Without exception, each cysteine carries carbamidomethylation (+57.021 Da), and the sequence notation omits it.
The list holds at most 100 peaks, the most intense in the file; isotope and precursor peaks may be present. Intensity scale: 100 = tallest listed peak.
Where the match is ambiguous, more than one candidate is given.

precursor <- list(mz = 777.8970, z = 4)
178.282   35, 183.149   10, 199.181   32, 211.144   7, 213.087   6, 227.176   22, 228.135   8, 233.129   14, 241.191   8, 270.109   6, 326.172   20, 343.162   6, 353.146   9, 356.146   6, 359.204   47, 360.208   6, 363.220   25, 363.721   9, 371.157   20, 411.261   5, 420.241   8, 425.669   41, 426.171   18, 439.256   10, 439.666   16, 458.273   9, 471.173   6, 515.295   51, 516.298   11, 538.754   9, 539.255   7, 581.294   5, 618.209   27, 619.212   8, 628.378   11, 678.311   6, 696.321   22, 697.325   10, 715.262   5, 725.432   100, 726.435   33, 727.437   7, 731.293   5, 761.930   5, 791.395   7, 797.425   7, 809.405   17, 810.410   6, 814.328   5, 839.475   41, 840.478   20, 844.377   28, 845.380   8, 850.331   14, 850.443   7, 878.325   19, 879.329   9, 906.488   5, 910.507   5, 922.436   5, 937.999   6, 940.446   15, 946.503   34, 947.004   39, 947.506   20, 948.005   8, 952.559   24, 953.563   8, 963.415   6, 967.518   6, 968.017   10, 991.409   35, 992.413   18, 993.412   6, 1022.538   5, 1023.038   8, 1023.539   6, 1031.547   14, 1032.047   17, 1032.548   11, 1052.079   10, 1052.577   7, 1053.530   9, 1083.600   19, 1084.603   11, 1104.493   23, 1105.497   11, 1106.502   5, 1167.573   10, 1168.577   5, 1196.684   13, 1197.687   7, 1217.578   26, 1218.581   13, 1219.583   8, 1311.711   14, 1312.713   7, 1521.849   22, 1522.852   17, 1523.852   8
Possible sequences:
1) ILPEEDM(+15.99)PYLPDGTPIDIMLNPLGVPSR, almost certain, 99%
Modifications: oxidation on M7
Formula: C139H222N32O44S2
Theoretical neutral mass: 3107.5559 Da
Precursor mass error: +1.0 ppm
Share of listed intensity explained: 64%
Cleavages seen: 15 of 27
Order not shown by the fragments: P3-M7, P8-Y9, P11-T14, P15-I16, P26-R28
Ion assignments:
183.149 → LP-CO internal
199.181 → a_2
211.144 → LP internal
213.087 → PD internal
227.176 → b_2
228.135 → LN internal
270.109 → PDG internal
326.172 → LPD internal
356.146 → PEE internal
359.204 → y_3
360.208 → y_3+i
363.220 → y_7(2+)
363.721 → y_7(2+)+i
371.157 → PDGT internal
420.241 → y_8(2+)
439.256 → PIDI internal
458.273 → y_4
471.173 → PEED internal
515.295 → y_5
516.298 → y_5+i
581.294 → PDGTPI internal
618.209 → PEEDM(+15.99) internal
619.212 → PEEDM(+15.99) internal+i
628.378 → y_6
715.262 → PEEDM(+15.99)P internal
725.432 → y_7
726.435 → y_7+i
727.437 → y_7+2i
839.475 → y_8
840.478 → y_8+i
844.377 → b_7
845.380 → b_7+i
946.503 → y_18(2+)
947.004 → y_18(2+)+i
947.506 → y_18(2+)+2i
948.005 → y_18(2+)+3i
952.559 → y_9
953.563 → y_9+i
1083.600 → y_10
1084.603 → y_10+i
1104.493 → b_9
1105.497 → b_9+i
1106.502 → b_9+2i
1196.684 → y_11
1197.687 → y_11+i
1217.578 → b_10
1218.581 → b_10+i
1219.583 → b_10+2i
1311.711 → y_12
1312.713 → y_12+i
1521.849 → y_14
1522.852 → y_14+i
1523.852 → y_14+2i

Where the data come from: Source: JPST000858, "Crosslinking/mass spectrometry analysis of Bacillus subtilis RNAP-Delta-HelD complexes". Crosslinking mass spectrometry was used to probe how binding of the delta subunit and HelD reshapes Bacillus subtilis RNA polymerase. RNAP purified from a helD/rpoE deletion strain was assembled alone, with delta, with HelD, or with both. Each complex was crosslinked with sulfo-SDA and analysed unfractionated and as size-exclusion fractions enriched for crosslinked peptides. The sample: organism: Bacillus subtilis; material: purified RNA polymerase complex; genotype: RNAP from helD and rpoE (delta) deletion strain; treatment: delta and HelD added; extract: SEC-enriched crosslinked peptides; fraction: SEC fraction 5. Peptides were produced with trypsin as the protease. The mass spectrometer used for acquisition was Orbitrap Fusion Lumos.